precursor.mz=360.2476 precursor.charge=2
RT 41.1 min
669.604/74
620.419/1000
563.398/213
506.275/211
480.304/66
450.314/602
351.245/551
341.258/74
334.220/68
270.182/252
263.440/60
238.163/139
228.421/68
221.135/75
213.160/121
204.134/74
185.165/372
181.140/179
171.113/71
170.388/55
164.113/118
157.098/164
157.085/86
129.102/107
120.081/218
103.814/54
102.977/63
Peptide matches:
1. VGLVIGR[+6.0201], 50%
2. VGIVIGR[+6.0201], 50%
The sequence fits with Ile and with Leu.
Matched peaks (top candidate): y(1) 181.140; y(2) 238.163; y(3) 351.245; y(4) 450.314; y(5) 563.398; y(6) 620.419; b(2) 157.098; b(3) 270.182; y(1)-NH3 164.113; y(2)-NH3 221.135; y(3)-NH3 334.220; a(2) 129.102; GL internal 171.113; LV-CO internal 185.165; LV internal 213.160

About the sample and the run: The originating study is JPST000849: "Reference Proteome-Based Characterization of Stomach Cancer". Sample from Homo sapiens. Recorded for this sample: strain: MKN-74; material: cells; health: stomach cancer; fraction: fraction 7. The protease used was trypsin. Fragmentation: HCD; instrument: Q Exactive.